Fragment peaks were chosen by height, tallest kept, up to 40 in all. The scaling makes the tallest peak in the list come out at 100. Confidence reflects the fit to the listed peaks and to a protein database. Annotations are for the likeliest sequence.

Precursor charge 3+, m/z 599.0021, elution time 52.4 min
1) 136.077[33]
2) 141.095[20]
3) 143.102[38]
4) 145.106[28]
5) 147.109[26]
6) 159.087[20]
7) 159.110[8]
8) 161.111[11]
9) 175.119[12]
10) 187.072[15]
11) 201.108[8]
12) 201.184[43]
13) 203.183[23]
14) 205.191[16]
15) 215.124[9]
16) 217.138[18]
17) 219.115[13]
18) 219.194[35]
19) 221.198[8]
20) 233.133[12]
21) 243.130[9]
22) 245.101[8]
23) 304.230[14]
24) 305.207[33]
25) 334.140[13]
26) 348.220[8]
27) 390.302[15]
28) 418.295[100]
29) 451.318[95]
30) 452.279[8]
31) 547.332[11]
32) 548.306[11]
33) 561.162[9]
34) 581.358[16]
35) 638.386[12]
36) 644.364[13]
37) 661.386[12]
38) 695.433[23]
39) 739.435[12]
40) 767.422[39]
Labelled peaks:
* 136.077 = immonium Y
* 334.140 = internal GEF
* 348.220 = y3^2
* 390.302 = a1
* 418.295 = b1
* 451.318 = y1
* 581.358 = b2
* 638.386 = b3
* 695.433 = y3
* 767.422 = b4
Best match: [iTRAQ8plex]-LYGEFADPFK[iTRAQ8plex] (confidence 99%)
Formula: C72[13C]14H127N17[15N]2O22; Mass error: +1.7 ppm; Matched intensity: 41%; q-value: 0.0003; From protein: Nuclear pore complex protein Nup155 (NUP155, O75694); Position in protein: 1188-1197; Taxon: Homo sapiens; Neutral mass: 1793.984 Da; Residues the ladder does not order: F5-D7, P8-F9

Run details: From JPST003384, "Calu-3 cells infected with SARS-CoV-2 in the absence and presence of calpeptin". The sample derives from Homo sapiens. The sample: strain: Calu-3; material: cells. Proteins were digested with trypsin. The instrument used was TripleTOF 5600.